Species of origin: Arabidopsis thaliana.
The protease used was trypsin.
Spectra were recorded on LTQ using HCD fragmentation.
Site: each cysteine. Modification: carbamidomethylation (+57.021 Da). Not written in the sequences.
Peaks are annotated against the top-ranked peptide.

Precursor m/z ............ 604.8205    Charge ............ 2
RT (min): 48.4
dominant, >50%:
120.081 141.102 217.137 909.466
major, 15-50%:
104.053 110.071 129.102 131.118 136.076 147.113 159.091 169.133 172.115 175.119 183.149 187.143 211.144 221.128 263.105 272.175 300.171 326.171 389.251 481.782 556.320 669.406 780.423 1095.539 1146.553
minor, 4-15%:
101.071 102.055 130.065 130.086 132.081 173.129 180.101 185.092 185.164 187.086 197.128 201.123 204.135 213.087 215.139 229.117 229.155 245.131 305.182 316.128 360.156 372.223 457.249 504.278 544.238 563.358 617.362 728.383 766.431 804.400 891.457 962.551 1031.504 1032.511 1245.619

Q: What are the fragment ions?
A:
909.466 → y(7)
780.423 → y(6)
272.175 → a(2)
136.076 → Imm-Y
175.119 → y(1)
300.171 → b(2)
159.091 → Imm-W
389.251 → y(3)
1095.539 → y(8)
617.362 → y(5)
102.055 → Imm-E
504.278 → y(4)
891.457 → y(7)-H2O
372.223 → y(3)-NH3

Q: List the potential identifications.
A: IWEYLDLTR
Confidence: near certain, 99%
Apparently also in the isolation window: MIDPLVNDLAQHYTGK, 3+, precursor 605.64. Ions: y(1) 147.113, y(2) 204.135, b(2) 245.131, y(3) 305.182, b(3) 360.156, y(7) 804.400, y(9) 1032.511, y(10) 1146.553, y(11) 1245.619